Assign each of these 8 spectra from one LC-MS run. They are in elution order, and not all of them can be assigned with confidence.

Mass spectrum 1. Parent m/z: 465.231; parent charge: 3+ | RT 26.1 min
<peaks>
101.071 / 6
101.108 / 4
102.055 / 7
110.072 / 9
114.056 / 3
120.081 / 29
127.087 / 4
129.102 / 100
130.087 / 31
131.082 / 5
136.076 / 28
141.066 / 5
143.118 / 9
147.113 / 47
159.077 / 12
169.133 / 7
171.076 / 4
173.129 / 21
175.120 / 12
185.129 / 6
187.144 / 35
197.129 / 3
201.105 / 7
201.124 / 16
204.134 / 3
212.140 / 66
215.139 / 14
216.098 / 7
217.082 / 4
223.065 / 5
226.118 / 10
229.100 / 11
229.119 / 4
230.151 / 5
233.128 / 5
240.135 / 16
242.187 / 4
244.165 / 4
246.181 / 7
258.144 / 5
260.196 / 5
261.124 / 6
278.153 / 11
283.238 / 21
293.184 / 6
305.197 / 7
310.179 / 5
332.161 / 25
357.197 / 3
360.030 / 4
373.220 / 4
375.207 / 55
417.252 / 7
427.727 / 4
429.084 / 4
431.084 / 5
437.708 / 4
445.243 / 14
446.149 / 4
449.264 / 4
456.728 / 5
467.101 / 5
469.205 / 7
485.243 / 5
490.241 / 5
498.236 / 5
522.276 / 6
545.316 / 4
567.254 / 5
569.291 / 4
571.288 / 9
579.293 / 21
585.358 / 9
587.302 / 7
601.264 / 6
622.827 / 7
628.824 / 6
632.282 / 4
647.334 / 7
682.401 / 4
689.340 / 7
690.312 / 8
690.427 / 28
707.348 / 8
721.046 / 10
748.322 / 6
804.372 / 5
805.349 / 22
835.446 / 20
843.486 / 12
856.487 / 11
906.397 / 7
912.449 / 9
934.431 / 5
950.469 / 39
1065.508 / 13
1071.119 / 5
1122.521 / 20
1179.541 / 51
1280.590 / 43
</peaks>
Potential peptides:
1. ITGGN(deam)DKQGFPMK (prob. 95%)
Mods: deamidation on N5; Formula: C60H96N16O20S; Bonds covered: 12 of 12; Protein: Small ribosomal subunit protein eS6 (RPS6A, A0A1D8PL99); Order not fixed by the main ion series: none
Matched peaks:
mz,ion
101.071,imm Q
101.108,imm K
120.081,imm F
129.102,y1-H2O
130.087,y1-NH3
147.113,y1
187.144,a2
197.129,b2-H2O
215.139,b2
216.098,internal TGG
244.165,a3
261.124,y2-NH3
278.153,y2
357.197,y3-H2O
375.207,y3
522.276,y4
579.293,y5
632.282,y12-NH3²⁺
707.348,y6
835.446,y7
950.469,y8
1065.508,y9
1122.521,y10
1179.541,y11
1280.590,y12

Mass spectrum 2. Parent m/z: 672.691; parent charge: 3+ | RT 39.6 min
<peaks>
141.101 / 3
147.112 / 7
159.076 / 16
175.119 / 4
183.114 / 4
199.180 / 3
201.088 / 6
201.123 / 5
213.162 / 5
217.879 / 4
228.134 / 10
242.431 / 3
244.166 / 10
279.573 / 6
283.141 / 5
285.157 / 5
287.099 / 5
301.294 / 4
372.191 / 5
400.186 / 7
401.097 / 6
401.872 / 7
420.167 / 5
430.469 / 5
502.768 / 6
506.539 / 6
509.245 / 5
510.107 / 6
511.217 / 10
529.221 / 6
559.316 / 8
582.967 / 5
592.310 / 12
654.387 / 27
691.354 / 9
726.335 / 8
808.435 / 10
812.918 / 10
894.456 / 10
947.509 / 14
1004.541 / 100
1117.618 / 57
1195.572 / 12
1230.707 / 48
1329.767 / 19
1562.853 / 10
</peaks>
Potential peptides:
1. SAEN(deam)GNIVIIGGGDTATVAKK (prob. 80%)
2. SAENGN(deam)IVIIGGGDTATVAKK (prob. 10%)
Protein: Phosphoglycerate kinase (PGK1, P46273)
Matched peaks for the first candidate:
mz,ion
147.112,y1
159.076,b2
183.114,internal TV-H2O
201.088,internal AE
201.123,internal TV
228.134,internal NI
285.157,internal GNI
287.099,internal N(deam)GN
502.768,y11²⁺
559.316,y12²⁺
947.509,y10
1004.541,y11
1117.618,y12
1230.707,y13
1329.767,y14

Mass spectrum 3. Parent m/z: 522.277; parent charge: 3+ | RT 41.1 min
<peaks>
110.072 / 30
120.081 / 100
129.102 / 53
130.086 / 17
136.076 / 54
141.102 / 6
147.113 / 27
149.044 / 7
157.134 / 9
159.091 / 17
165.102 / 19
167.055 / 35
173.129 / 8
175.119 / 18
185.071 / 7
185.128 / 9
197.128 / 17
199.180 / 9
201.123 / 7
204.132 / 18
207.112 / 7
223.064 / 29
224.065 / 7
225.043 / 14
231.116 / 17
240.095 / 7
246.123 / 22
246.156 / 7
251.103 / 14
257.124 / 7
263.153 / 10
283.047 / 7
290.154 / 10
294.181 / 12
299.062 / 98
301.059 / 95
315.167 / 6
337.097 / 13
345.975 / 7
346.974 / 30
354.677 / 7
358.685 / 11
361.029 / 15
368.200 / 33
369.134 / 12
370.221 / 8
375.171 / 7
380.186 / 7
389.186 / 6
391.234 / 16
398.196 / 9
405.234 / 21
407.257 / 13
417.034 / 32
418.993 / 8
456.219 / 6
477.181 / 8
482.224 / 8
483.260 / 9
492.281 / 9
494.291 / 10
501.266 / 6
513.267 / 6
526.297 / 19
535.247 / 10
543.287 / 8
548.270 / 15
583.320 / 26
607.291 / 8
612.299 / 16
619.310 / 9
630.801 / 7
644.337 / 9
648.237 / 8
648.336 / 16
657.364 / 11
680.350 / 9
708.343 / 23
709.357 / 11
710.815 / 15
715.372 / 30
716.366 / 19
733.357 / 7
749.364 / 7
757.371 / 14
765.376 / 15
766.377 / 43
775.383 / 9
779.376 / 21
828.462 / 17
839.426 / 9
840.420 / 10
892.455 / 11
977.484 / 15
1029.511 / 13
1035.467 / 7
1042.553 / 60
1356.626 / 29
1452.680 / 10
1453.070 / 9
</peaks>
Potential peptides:
1. RLHN(deam)GESISYLFK (prob. 65%)
Matched peaks:
mz,ion
110.072,imm H
120.081,imm F
129.102,y1-H2O
130.086,y1-NH3
136.076,imm Y
147.113,y1
204.132,b3²⁺
290.154,b5²⁺
294.181,y2
354.677,b6²⁺
389.186,b7-H2O²⁺
398.196,b7²⁺
407.257,b3
513.267,y9-H2O²⁺
657.364,y5
680.350,a6
708.343,b6
977.484,b9-H2O

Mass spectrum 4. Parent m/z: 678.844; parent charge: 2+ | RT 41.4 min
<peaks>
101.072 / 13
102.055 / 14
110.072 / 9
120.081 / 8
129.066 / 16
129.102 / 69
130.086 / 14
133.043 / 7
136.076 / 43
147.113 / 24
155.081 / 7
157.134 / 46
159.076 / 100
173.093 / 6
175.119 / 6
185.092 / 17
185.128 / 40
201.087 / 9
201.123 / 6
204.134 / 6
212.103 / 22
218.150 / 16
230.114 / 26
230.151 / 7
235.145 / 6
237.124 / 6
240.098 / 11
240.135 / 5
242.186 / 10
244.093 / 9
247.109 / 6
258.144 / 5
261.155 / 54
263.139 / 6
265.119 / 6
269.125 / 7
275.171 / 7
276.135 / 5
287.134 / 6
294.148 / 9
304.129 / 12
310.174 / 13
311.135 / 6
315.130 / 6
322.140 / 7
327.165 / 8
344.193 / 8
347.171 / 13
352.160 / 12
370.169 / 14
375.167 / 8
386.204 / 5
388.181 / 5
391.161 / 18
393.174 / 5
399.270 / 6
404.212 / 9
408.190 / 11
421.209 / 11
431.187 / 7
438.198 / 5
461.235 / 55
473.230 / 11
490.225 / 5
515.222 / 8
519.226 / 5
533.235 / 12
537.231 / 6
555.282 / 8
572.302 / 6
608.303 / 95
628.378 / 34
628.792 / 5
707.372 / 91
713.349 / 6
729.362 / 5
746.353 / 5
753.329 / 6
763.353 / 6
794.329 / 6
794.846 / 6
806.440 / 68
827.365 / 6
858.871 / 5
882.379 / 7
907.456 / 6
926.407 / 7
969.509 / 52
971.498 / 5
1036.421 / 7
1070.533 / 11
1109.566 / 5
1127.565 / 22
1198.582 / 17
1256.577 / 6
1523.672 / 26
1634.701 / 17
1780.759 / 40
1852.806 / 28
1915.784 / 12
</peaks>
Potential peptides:
1. SAAGTYVVFGE(cam)AK (prob. 75%)
Matched peaks:
mz,ion
101.072,internal AG-CO
120.081,imm F
129.066,internal AG
129.102,y1-H2O
130.086,y1-NH3
136.076,imm Y
147.113,y1
159.076,b2
201.123,y2-NH3
212.103,b3-H2O
218.150,y2
230.114,b3
235.145,internal YV-CO
237.124,internal TY-CO
244.093,internal GE(cam)
247.109,internal TY-H2O
263.139,internal YV
265.119,internal TY
269.125,b4-H2O
287.134,b4
304.129,internal GTY-H2O
315.130,internal GE(cam)A
322.140,internal GTY
370.169,b5-H2O
386.204,y3-H2O
388.181,b5
391.161,internal FGE(cam)
393.174,internal AGTY
404.212,y3
421.209,internal GTYV
461.235,y4
533.235,b6-H2O
555.282,y10-H2O²⁺
608.303,y5
707.372,y6
806.440,y7
969.509,y8
1109.566,y10-H2O
1127.565,y10

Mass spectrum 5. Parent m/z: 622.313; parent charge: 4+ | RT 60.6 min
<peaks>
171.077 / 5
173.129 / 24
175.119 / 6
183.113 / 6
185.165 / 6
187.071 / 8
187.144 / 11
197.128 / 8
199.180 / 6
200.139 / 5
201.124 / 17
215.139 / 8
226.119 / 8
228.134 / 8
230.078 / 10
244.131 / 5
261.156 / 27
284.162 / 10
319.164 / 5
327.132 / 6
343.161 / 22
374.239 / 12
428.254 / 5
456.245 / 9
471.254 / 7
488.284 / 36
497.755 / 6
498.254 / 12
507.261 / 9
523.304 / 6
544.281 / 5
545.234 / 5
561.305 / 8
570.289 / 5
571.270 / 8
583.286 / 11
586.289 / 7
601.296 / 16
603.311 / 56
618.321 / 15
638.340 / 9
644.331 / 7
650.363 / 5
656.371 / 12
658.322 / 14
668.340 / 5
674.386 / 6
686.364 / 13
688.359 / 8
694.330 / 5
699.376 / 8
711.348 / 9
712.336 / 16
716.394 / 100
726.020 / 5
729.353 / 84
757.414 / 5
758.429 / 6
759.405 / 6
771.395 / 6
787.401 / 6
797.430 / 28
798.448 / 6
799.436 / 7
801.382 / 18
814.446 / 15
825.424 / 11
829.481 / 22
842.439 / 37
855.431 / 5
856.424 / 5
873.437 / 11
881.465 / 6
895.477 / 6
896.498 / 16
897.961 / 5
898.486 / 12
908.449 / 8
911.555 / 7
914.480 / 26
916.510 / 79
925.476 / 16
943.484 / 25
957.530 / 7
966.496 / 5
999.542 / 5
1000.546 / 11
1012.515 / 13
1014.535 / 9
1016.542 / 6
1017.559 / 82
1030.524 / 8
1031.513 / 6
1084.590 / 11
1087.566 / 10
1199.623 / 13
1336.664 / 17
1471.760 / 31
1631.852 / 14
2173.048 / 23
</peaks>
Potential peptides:
1. VTIGN(deam)AHDDLIHDAVLDYYGKR (prob. 90%)
Mods: deamidation on N5; Formula: C110H168N30O36; Bonds covered: 10 of 21; Protein: Protein transport protein SEC13 (SEC13, Q5AEF2); Order not fixed by the main ion series: V1-T2, G4-I11, A14-V15, Y19-K21
Matched peaks:
mz,ion
173.129,a2
175.119,y1
183.113,b2-H2O
201.124,b2
523.304,y4
644.331,b12²⁺
686.364,y5
771.395,b21³⁺
801.382,y6
914.480,y7
1084.590,y9
1199.623,y10
1336.664,y11
2173.048,y19

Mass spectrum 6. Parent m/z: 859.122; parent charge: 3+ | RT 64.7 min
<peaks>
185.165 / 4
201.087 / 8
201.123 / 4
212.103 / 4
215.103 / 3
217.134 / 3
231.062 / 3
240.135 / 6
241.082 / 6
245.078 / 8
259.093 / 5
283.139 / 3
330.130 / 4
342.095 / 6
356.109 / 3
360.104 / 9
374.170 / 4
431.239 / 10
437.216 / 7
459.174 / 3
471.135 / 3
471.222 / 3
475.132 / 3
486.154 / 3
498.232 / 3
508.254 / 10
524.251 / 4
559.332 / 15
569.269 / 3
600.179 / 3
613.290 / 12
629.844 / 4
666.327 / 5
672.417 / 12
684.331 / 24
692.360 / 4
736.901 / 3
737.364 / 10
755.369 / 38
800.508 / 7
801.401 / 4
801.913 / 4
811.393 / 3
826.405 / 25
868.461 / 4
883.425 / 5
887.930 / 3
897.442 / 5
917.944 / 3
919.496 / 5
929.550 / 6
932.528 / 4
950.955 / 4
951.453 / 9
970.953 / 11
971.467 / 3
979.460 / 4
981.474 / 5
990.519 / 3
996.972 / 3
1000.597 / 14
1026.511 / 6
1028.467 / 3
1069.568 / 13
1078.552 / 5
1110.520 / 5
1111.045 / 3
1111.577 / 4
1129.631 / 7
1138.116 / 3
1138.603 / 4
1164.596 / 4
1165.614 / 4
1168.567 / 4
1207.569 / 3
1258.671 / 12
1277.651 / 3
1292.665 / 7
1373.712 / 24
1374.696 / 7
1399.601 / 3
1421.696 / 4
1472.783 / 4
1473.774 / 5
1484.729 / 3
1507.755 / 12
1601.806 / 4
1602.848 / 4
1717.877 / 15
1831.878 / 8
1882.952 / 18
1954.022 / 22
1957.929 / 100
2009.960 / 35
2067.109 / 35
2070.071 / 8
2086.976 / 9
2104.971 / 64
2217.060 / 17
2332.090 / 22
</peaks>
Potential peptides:
1. AEVHALAFSPNRYWLAAATTSGIK isolated at M+1 (prob. 35%)
Matched peaks:
mz,ion
201.087,b2
437.216,b4
508.254,b5
692.360,b7
868.461,y16²⁺
932.528,y10
1026.511,b19-H2O²⁺
1069.568,y20²⁺
1138.116,y21²⁺
1717.877,y16-H2O
1882.952,y17
1954.022,y18
2067.109,y19
2070.071,b19

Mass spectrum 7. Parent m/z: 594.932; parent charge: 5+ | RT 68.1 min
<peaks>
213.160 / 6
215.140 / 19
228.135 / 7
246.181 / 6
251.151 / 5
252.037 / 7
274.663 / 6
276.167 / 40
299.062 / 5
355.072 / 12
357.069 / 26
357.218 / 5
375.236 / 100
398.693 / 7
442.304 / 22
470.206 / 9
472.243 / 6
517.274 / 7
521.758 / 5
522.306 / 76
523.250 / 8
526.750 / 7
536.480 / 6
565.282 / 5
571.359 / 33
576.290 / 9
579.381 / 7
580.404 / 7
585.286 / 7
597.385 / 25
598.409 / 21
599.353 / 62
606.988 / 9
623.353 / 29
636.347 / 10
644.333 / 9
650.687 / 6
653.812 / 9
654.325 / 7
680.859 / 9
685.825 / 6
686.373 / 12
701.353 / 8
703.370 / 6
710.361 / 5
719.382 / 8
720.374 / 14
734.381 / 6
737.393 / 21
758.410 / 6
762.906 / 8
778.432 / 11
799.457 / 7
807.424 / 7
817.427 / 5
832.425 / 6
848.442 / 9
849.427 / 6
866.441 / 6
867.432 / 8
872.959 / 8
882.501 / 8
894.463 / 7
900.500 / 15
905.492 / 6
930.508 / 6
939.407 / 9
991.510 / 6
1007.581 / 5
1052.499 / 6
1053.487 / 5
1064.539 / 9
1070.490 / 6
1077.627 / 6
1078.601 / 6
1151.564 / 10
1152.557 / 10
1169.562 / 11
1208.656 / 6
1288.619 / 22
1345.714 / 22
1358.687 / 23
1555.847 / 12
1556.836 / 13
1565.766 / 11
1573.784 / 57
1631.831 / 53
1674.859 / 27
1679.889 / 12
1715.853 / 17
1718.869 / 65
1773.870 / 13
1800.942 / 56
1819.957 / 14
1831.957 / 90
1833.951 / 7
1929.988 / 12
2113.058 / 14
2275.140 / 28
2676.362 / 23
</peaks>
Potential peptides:
1. TLTIIKDDITLSTPLHMAAAN(deam)GHLPVVK (prob. 70%)
Matched peaks:
mz,ion
215.140,b2
246.181,y2
375.236,y7²⁺
442.304,y4
778.432,y15²⁺
882.501,b8-H2O
900.500,b8
1208.656,y12
1345.714,y13
1555.847,y15

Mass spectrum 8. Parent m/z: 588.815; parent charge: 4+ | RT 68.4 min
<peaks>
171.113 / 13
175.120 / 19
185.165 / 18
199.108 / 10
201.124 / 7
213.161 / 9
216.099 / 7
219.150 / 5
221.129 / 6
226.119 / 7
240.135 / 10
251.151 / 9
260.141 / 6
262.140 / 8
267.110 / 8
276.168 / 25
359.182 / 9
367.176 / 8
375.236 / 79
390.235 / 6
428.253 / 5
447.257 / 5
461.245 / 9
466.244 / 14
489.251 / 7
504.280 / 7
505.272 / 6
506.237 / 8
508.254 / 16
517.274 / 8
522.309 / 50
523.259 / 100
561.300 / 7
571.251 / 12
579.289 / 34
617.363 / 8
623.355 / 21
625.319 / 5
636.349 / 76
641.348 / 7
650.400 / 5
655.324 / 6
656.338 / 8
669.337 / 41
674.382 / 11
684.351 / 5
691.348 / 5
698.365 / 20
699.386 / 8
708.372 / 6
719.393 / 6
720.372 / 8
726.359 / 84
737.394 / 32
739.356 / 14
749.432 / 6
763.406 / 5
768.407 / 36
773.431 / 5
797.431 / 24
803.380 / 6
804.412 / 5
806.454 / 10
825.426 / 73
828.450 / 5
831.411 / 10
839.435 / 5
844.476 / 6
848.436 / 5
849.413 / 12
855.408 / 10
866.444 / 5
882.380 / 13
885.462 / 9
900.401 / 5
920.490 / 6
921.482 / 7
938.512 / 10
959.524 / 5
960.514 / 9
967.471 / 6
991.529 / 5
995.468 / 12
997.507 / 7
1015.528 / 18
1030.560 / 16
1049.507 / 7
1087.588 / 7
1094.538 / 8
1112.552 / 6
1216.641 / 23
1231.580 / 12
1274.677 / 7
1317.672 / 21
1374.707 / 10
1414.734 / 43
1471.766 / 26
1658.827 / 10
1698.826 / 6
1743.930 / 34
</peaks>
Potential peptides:
1. IHE(cam)AAFVLPTWADQVLNKKD (prob. 45%)
2. (cam)-IHEAAFVLPTWADQVLNKKD (prob. 25%)
3. IH(cam)EAAFVLPTWADQVLNKKD (prob. 5%)
Positional isomers that this scan does not fully resolve.
Matched peaks for the first candidate:
mz,ion
251.151,b2
262.140,y2
390.235,y3
504.280,y4
508.254,b4
571.251,internal PTWAD
579.289,b5
617.363,y5
698.365,a6
726.359,b6
797.431,a7
825.426,b7
938.512,b8
959.524,y8
1030.560,y9
1216.641,y10
1317.672,y11
1414.734,y12

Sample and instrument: The sample material stems from Candida albicans. The study develops mass spectrometry and bioinformatics pipelines to detect low-level amino acid misincorporation across the Candida albicans proteome. It compares a wild-type strain with an engineered strain that misincorporates leucine at high levels at CUG codons. Each lysate was split into 8 gel fractions, and the fractions were reinjected using exclusion lists. Sample conditions: strain: T0; genotype: wild type; material: cells; medium: YPD; time: exponential phase (OD 1.0-1.5). Protein cleavage by trypsin. Instrument for these spectra: Q Exactive.